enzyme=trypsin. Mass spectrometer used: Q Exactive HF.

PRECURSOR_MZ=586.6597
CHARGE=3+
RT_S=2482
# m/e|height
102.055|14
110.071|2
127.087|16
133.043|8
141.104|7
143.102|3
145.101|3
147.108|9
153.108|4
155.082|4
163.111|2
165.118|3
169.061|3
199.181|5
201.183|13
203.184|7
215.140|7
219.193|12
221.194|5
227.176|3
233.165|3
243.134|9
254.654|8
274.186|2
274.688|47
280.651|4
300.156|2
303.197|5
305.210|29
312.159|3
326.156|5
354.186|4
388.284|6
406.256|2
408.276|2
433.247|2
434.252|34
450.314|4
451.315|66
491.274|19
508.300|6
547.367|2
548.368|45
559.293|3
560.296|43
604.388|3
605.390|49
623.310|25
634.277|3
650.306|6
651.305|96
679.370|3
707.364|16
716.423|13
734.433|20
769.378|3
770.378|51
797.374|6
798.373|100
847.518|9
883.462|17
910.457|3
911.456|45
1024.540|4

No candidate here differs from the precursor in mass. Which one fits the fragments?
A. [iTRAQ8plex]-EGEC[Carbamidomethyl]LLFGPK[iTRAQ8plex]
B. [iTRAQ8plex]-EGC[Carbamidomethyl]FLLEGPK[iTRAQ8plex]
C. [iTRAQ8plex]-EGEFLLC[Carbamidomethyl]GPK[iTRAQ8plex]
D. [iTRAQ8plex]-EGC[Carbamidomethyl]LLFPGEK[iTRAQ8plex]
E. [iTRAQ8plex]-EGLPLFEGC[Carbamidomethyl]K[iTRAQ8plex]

The answer is B. Count the b and y ions that match: 7 for A, 13 for B, 7 for C, 6 for D and 3 for E.

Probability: 99%
Peak identities: 102.055 is Imm-E, 127.087 is internal-GP-CO, 133.043 is Imm-C(cam), 155.082 is internal-GP, 199.181 is internal-LL-CO, 215.140 is internal-LE-CO, 227.176 is internal-LL, 243.134 is internal-LE, 274.688 is y2^2, 300.156 is internal-LEG, 303.197 is y3^2, 305.210 is intact tag, 406.256 is a1, 434.252 is b1, 451.315 is y1, 491.274 is b2, 548.368 is y2, 605.390 is y3, 623.310 is a3, 651.305 is b3, 716.423 is y4-H2O, 734.433 is y4, 770.378 is a4, 798.373 is b4, 847.518 is y5, 883.462 is a5, 911.456 is b5, 1024.540 is b6